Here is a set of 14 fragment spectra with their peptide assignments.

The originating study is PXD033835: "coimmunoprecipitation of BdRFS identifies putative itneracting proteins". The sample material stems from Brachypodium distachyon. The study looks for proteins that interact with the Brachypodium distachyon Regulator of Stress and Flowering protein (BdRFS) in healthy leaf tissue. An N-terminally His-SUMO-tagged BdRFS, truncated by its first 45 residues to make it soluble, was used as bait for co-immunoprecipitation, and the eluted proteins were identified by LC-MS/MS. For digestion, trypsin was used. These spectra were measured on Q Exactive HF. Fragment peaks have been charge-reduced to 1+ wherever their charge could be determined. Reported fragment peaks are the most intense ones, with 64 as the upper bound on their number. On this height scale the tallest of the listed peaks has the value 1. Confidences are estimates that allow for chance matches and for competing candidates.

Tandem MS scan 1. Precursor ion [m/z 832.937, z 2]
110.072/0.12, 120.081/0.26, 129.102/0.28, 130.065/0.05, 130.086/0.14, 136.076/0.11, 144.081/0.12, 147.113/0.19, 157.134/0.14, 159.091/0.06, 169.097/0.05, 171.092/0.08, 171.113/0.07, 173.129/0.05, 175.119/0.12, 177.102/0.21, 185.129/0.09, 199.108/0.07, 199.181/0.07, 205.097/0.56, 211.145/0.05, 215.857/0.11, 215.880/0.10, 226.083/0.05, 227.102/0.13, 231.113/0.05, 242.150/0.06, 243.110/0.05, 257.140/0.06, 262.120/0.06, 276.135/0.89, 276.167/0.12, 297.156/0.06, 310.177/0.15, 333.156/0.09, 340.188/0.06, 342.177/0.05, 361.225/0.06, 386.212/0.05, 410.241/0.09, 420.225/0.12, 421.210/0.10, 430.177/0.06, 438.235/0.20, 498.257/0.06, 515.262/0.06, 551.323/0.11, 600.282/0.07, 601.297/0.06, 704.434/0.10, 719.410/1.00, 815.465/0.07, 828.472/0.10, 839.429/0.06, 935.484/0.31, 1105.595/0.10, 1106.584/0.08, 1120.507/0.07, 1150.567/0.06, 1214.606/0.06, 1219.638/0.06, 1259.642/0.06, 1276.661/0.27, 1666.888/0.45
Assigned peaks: 147.113: y1 +K, 310.177: y2 +Y, 438.235: y3 +Q, 551.323: y4 +I, 719.410: y6 +PA, 935.484: y8 +TD, 1105.595: y10 +GL, 1219.638: y11 +N, 1276.661: y12 +G, 205.097: b2 +GF, 276.135: b3 +A, 129.102: y1-H2O, 130.086: y1-NH3, 420.225: y3-H2O, 421.210: y3-NH3, 1259.642: y12-NH3, 600.282: b7-NH3, 177.102: a2, 157.134: int AI-CO, 169.097: int PA, 171.113: int IG, 185.129: int AI, 242.150: int IQ, 342.177: int IGNG, 410.241: int PAIQ, 120.081: imm. F, 136.076: imm. Y
Leading candidate: GFAIGNGLTDPAIQYK
How sure: 99%
Other possibilities: none
Order taken from the database: G1-F2, G7-L8, T9-D10, P11-A12

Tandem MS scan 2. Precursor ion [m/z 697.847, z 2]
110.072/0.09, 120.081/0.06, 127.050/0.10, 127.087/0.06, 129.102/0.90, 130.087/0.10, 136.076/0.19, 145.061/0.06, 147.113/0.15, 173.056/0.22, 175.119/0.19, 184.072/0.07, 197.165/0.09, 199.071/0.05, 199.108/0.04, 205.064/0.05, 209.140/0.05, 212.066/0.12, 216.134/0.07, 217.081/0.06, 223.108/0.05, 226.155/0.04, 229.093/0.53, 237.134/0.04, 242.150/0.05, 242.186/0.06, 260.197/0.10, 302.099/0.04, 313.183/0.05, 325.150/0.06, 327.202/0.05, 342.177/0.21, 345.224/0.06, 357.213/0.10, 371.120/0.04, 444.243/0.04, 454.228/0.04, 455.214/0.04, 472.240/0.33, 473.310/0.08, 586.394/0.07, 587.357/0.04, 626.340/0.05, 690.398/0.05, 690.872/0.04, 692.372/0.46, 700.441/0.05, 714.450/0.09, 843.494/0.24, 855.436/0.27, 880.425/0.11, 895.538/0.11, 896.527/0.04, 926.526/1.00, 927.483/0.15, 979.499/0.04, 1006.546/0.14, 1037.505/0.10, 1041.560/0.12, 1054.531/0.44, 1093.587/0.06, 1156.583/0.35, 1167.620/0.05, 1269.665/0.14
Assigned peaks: 147.113: y1 +K, 260.197: y2 +L, 473.310: y4 +NV, 586.394: y5 +L, 714.450: y6 +Q, 843.494: y7 +E, 1093.587: y9 +SY, 173.056: b2 +GD, 302.099: b3 +E, 129.102: y1-H2O, 130.087: y1-NH3, 242.186: y2-H2O, 371.120: b4-H2O, 145.061: a2, 136.076: imm. Y
Leading candidate: GDESYEQLNVLK
How sure: 90%
Other possibilities: none
Species: Brachypodium distachyon | Order taken from the database: G1-D2, S4-Y5, N9-V10

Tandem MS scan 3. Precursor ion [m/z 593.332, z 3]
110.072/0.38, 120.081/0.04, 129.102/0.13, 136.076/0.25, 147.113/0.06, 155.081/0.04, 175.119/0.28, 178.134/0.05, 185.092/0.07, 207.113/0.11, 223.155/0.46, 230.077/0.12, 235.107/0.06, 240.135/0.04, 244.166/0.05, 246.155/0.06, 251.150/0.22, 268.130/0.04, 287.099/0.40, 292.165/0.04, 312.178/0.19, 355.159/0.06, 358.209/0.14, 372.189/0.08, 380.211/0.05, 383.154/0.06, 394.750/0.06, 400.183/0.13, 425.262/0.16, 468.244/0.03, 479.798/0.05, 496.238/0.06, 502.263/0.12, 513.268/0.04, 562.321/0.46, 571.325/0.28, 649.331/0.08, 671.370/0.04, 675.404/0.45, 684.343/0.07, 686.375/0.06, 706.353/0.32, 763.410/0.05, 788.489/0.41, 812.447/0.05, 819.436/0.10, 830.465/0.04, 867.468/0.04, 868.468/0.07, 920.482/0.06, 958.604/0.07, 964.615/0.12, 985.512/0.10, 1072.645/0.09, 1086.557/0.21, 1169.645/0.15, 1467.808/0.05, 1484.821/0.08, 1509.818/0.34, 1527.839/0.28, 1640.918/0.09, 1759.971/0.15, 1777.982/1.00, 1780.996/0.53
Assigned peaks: 175.119: y1 +R, 964.615: y8, 1527.839: y13, 1640.918: y14 +I, 251.150: b2 +HI, 1509.818: y13-H2O, 812.447: y14-NH3²⁺, 380.211: b3-H2O, 223.155: a2, 1777.982: p, 110.072: imm. H, 120.081: imm. F
Leading candidate: HIFTEADRLGRPLPR
How sure: 90%
Other possibilities: none
Species: Brachypodium distachyon | Order taken from the database: F3-D7, R8-P14

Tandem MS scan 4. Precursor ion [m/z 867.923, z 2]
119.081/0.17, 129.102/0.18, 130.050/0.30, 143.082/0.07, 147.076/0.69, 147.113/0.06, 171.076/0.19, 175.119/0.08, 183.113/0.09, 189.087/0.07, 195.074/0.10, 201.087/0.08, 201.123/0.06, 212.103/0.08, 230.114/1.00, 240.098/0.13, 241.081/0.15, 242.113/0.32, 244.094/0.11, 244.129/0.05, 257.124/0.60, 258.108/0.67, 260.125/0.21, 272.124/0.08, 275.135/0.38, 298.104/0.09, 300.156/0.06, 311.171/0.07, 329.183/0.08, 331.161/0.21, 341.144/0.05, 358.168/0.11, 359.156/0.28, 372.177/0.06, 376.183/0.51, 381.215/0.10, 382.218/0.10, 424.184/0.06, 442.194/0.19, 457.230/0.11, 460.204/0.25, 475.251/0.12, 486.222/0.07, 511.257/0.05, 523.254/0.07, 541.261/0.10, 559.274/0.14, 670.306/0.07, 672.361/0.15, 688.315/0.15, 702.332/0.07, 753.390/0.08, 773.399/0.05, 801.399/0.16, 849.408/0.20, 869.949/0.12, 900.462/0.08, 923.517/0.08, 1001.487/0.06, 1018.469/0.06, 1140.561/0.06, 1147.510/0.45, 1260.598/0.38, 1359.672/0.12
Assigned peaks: 147.076: y1 +Q, 275.135: y2 +Q, 376.183: y3 +T, 475.251: y4 +V, 189.087: b2 +ST, 260.125: b3 +A, 331.161: b4 +A, 460.204: b5 +E, 559.274: b6 +V, 688.315: b7 +E, 1018.469: b10 +SKD, 1147.510: b11 +E, 1260.598: b12 +I, 1359.672: b13 +V, 130.050: y1-NH3, 257.124: y2-H2O, 258.108: y2-NH3, 358.168: y3-H2O, 359.156: y3-NH3, 171.076: b2-H2O, 242.113: b3-H2O, 442.194: b5-H2O, 541.261: b6-H2O, 670.306: b7-H2O, 143.082: int AA, 183.113: int VT-H2O, 201.087: int AE, 201.123: int VT, 212.103: int TQ-H2O, 230.114: int TQ, 244.129: int KD, 272.124: int AAE, 300.156: int AEV, 311.171: int VTQ-H2O, 329.183: int VTQ, 457.230: int DEIV
Leading candidate: STAAEVESKDEIVTQQ
How sure: 99%
Other possibilities: none
Species: Brachypodium distachyon | Order taken from the database: S1-T2, S8-D10

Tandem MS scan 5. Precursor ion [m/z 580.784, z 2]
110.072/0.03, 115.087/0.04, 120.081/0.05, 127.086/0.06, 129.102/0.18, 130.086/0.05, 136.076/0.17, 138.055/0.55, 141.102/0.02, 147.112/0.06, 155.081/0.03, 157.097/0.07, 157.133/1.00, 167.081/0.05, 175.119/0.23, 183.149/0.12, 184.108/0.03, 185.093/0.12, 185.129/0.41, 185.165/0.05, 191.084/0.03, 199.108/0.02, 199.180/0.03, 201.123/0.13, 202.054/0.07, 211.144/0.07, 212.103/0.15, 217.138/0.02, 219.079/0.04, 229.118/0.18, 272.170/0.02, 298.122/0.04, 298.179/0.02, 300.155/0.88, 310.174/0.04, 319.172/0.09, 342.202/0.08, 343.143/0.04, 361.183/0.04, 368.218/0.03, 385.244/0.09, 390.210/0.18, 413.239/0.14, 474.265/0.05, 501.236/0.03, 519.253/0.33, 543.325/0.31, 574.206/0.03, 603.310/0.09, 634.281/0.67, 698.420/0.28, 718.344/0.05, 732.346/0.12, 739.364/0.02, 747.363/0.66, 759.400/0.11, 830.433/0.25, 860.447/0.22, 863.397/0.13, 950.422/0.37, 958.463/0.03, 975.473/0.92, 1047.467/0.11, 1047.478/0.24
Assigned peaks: 175.119: y1 +R, 361.183: y3 +AD, 474.265: y4 +I, 603.310: y5 +E, 732.346: y6 +E, 863.397: y7 +M, 950.422: y8 +S, 1047.478: y9 +P, 211.144: b2 +IP, 298.179: b3 +S, 183.149: a2
Leading candidate: IPSMEEIADR
How sure: 90%
Other possibilities: none
Species: Brachypodium distachyon | Order taken from the database: A8-D9

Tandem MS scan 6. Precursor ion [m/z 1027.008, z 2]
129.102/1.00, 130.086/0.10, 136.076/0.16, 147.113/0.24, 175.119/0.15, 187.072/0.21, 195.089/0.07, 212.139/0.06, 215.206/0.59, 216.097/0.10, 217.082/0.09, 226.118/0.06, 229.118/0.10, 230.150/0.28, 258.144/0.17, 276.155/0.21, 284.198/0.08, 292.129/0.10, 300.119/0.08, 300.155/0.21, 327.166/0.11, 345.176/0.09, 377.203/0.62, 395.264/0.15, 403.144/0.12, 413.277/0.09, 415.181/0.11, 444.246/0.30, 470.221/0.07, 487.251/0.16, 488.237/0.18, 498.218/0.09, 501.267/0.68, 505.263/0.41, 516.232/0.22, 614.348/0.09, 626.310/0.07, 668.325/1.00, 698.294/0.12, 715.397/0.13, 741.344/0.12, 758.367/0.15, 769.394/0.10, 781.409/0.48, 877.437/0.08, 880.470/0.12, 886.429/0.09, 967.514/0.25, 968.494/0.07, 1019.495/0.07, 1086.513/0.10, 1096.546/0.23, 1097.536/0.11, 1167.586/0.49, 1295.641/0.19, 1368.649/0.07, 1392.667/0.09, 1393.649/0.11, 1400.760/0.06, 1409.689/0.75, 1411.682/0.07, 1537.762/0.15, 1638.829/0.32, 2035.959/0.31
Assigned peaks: 147.113: y1 +K, 276.155: y2 +E, 377.203: y3 +T, 505.263: y4 +Q, 668.325: y5 +Y, 781.409: y6 +I, 880.470: y7 +V, 967.514: y8 +S, 1096.546: y9 +E, 1167.586: y10 +A, 1295.641: y11 +Q, 1409.689: y12 +N, 769.394: y13²⁺ +K, 1638.829: y14 +T, 877.437: y15²⁺ +D, 187.072: b2 +DA, 300.155: b3 +I, 415.181: b4 +D, 516.232: b5 +T, 758.367: b7 +KN, 886.429: b8 +Q, 1086.513: b10 +AE, 129.102: y1-H2O, 130.086: y1-NH3, 258.144: y2-H2O, 487.251: y4-H2O, 488.237: y4-NH3, 1392.667: y12-NH3, 498.218: b5-H2O, 626.310: b6-H2O, 741.344: b7-NH3, 1368.649: b13-NH3, 212.139: int TK-H2O, 217.082: int DT, 229.118: int ID, 230.150: int TK, 292.129: int YQ, 327.166: int DTK-H2O, 345.176: int DTK, 136.076: imm. Y
Leading candidate: DAIDTKNQAESVIYQTEK
How sure: 99%
Other possibilities: none
Species: Brachypodium distachyon | Order taken from the database: D1-A2

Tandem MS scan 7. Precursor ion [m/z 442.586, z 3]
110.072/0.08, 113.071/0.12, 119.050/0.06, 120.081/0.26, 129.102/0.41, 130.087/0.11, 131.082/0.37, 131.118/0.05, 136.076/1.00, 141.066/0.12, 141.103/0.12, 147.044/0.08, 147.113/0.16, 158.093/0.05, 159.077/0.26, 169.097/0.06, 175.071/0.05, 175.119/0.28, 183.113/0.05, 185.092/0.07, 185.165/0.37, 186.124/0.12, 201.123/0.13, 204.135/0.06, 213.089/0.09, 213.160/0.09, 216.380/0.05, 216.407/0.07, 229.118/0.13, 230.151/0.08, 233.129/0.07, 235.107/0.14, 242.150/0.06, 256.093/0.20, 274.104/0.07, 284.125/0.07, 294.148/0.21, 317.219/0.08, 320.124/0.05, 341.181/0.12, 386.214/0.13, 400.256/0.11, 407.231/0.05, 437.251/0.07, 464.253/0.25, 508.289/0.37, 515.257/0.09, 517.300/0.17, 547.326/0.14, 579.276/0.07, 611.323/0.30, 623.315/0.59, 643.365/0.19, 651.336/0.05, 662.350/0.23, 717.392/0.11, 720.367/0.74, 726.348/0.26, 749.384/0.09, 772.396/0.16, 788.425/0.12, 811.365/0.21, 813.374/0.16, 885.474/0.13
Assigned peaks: 175.119: y1 +R, 386.214: y3 +PN, 515.257: y4 +E, 772.396: y6 +EK, 885.474: y7 +I, 213.160: b2 +LV, 158.093: y1-NH3, 185.165: a2
Leading candidate: LVEVIEKEPNR
How sure: 90%
Other possibilities: none
Species: Brachypodium distachyon | Order taken from the database: L1-V2, E3-V4, E6-K7, P9-N10

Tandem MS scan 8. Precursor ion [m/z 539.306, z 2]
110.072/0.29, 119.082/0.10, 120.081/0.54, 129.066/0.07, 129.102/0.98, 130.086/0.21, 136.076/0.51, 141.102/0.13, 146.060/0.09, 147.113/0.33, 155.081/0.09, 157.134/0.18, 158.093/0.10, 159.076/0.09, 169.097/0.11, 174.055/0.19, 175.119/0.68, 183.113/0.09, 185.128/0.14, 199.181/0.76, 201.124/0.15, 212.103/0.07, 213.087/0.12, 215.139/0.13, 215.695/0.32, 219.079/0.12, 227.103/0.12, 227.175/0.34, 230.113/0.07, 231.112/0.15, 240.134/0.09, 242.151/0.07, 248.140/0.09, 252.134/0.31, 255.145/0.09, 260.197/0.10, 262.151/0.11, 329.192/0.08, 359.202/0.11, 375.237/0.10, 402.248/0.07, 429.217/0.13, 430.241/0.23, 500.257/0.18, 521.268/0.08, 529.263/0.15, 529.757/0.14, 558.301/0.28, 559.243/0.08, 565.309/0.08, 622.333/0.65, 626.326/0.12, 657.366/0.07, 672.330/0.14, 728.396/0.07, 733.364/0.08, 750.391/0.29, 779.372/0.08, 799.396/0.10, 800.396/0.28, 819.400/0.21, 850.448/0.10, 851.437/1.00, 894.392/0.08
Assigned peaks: 175.119: y1 +R, 402.248: y3 +QV, 565.309: y4 +Y, 622.333: y5 +G, 750.391: y6 +Q, 851.437: y7 +T, 227.175: b2 +LL, 158.093: y1-NH3, 733.364: y6-NH3, 199.181: a2, 136.076: imm. Y
Leading candidate: LLTQGYQVR
How sure: 99%
Other possibilities: none
Species: Brachypodium distachyon | Order taken from the database: Q7-V8

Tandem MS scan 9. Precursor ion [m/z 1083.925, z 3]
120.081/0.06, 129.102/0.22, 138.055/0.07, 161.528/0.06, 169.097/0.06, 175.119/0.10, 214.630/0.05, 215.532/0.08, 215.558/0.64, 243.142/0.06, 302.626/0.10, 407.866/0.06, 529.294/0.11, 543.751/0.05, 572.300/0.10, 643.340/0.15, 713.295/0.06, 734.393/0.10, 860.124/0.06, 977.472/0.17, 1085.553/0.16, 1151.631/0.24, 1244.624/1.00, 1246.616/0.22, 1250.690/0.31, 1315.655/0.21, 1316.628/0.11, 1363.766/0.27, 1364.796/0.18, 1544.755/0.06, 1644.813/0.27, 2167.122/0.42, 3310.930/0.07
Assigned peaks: 175.119: y1 +R, 734.393: y6, 977.472: y9 +GAD, 1244.624: y12 +PAV, 1315.655: y13 +A, 1644.813: y16 +TDL, 243.142: b3 +KGG, 1151.631: b12, 1250.690: b13 +V, 1363.766: b14 +I, 169.097: b2-NH3
Leading candidate: KGGPGITQADLLVINKTDLAPAVGADLSVMER
How sure: 90%
Other possibilities: none
Species: Brachypodium distachyon | Order taken from the database: K1-G3, P4-L12, N15-K16, T17-L19, P21-V23, G24-D26, L27-E31

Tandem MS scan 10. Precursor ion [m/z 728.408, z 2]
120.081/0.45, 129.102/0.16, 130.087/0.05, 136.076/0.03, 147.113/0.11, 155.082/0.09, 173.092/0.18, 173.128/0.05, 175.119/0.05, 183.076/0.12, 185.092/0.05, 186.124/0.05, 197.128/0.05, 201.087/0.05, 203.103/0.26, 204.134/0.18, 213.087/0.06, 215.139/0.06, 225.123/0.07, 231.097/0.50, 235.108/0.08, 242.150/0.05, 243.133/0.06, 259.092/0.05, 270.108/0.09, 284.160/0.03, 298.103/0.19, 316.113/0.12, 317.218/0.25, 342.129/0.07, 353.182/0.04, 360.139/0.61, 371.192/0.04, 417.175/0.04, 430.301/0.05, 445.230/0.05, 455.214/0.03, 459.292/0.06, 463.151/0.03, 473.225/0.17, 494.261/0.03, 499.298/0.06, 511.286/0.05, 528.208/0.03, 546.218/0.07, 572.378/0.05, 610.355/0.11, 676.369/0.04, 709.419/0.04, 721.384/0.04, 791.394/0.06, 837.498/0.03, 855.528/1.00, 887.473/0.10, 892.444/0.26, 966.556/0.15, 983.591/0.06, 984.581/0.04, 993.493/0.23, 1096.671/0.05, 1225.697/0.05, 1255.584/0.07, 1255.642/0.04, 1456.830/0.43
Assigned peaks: 147.113: y1 +K, 459.292: y4 +NVV, 572.378: y5 +L, 855.528: y8 +PSV, 983.591: y9 +Q, 1096.671: y10 +L, 231.097: b2 +TE, 360.139: b3 +E, 473.225: b4 +L, 129.102: y1-H2O, 130.087: y1-NH3, 966.556: y9-NH3, 213.087: b2-H2O, 342.129: b3-H2O, 455.214: b4-H2O, 203.103: a2, 445.230: a4, 185.092: int PS, 215.139: int EL-CO, 225.123: int EL-H2O, 242.150: int LQ, 243.133: int EL, 259.092: int EE, 284.160: int PSV, 353.182: int ELQ-H2O, 371.192: int ELQ, 511.286: int PSVLN, 610.355: int PSVLNV
Leading candidate: TEELQPSVLNVVK
How sure: 99%
Other possibilities: none
Species: Brachypodium distachyon | Order taken from the database: T1-E2, P6-V8, N10-V12

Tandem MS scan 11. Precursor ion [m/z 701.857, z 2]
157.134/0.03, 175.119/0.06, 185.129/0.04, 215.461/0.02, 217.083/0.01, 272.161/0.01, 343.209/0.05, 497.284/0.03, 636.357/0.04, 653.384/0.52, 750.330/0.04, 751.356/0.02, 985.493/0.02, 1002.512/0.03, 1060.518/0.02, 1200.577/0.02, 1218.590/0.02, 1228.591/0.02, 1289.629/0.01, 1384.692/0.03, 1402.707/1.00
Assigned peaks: 175.119: y1 +R, 343.209: y3 +PA, 653.384: y6 +GPR, 1002.512: y9 +SFD, 1218.590: y11 +SE, 1289.629: y12 +A, 185.129: b2 +IA, 272.161: b3 +S, 750.330: b7, 1228.591: b12, 636.357: y6-NH3, 985.493: y9-NH3, 1200.577: y11-H2O, 157.134: a2, 1402.707: p, 217.083: int SE
Leading candidate: IASESFDGPRPAR
How sure: 99%
Other possibilities: none
Species: Brachypodium distachyon | Order taken from the database: S5-D7, G8-R10, P11-A12

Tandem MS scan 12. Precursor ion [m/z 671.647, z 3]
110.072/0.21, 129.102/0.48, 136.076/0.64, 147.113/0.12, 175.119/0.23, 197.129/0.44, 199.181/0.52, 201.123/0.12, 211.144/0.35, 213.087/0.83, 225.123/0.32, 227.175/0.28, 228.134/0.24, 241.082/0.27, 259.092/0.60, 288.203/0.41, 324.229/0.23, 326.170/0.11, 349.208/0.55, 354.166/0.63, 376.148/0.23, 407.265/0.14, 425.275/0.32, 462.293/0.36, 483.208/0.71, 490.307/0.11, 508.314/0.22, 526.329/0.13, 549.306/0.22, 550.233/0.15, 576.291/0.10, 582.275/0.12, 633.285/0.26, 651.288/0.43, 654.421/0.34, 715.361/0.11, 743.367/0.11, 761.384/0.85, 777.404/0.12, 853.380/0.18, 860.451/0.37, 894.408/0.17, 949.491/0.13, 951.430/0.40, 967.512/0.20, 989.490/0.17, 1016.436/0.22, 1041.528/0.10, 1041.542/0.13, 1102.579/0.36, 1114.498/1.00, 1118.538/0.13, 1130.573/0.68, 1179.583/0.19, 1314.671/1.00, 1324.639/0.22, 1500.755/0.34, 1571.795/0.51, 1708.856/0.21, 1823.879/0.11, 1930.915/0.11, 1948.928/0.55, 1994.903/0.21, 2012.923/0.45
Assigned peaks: 175.119: y1 +R, 715.361: y12²⁺, 1500.755: y13 +A, 1571.795: y14 +A, 1708.856: y15 +H, 1823.879: y16 +D, 241.082: b2-CH4SO, 2012.923: p, 110.072: imm. H
Leading candidate: [+42.0106]-M[+15.9949]DHAADAHRTDLMTITR
How sure: 90%
Other possibilities: none
Species: Brachypodium distachyon | Order taken from the database: D6-T16

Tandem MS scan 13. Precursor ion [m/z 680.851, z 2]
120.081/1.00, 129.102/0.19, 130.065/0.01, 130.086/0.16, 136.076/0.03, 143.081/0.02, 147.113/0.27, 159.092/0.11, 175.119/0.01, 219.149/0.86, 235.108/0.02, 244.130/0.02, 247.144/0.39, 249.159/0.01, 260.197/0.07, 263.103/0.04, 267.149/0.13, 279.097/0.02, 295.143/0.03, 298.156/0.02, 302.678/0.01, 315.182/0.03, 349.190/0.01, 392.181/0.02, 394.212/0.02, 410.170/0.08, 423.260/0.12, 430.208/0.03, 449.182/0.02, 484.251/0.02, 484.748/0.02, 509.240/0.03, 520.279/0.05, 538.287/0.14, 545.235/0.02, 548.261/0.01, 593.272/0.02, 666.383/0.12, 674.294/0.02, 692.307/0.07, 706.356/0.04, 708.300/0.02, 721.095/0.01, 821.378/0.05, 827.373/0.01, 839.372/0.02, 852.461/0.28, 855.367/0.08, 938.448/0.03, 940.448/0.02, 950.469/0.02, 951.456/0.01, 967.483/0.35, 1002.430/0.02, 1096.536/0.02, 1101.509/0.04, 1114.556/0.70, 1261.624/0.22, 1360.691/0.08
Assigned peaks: 147.113: y1 +K, 260.197: y2 +L, 423.260: y3 +Y, 538.287: y4 +D, 666.383: y5 +K, 852.461: y6 +W, 967.483: y7 +D, 484.251: y7²⁺, 1114.556: y8 +F, 1261.624: y9 +F, 247.144: b2 +VF, 394.212: b3 +F, 509.240: b4 +D, 938.448: b7 +WKD, 1101.509: b8 +Y, 129.102: y1-H2O, 130.086: y1-NH3, 520.279: y4-H2O, 950.469: y7-NH3, 1096.536: y8-H2O, 219.149: a2, 1360.691: p, 235.108: int FD-CO, 244.130: int KD, 263.103: int FD, 267.149: int FF-CO, 279.097: int DY, 295.143: int FF, 315.182: int WK, 392.181: int DYL, 410.170: int FFD, 430.208: int DWK, 449.182: int FDW, 545.235: int DWKD, 593.272: int WKDY, 120.081: imm. F, 136.076: imm. Y, 159.092: imm. W, 484.748: y7²⁺ iso1
Leading candidate: VFFDWKDYLK
How sure: 99%
Other possibilities: none
Species: Brachypodium distachyon | Order taken from the database: none

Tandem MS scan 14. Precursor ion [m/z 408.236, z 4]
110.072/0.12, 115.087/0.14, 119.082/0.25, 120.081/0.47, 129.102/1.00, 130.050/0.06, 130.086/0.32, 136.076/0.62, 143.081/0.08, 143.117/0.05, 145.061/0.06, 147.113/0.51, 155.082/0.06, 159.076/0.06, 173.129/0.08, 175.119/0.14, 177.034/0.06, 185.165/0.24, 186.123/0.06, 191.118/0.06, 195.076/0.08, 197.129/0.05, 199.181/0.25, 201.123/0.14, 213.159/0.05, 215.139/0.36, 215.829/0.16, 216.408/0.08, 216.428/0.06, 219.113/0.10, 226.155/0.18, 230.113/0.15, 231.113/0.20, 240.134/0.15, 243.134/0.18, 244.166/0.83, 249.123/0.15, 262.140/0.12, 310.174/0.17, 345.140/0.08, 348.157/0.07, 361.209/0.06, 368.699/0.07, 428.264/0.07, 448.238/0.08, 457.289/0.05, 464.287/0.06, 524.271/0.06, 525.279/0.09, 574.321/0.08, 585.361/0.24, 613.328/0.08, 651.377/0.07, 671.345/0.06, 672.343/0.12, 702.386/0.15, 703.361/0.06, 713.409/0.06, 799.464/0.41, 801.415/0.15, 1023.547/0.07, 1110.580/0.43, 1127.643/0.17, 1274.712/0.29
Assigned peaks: 147.113: y1 +K, 799.464: y7, 464.287: y8²⁺ +K, 1127.643: y10 +AE, 1274.712: y11 +F, 702.386: y12²⁺ +E, 574.321: b5, 703.361: b6 +E, 129.102: y1-H2O, 130.086: y1-NH3, 613.328: b11-NH3²⁺, 199.181: a2, 348.157: int EFA, 120.081: imm. F
Leading candidate: IIEFAEKPKGEQLK
How sure: 99%
Other possibilities: none
Species: Brachypodium distachyon | Order taken from the database: P8-L13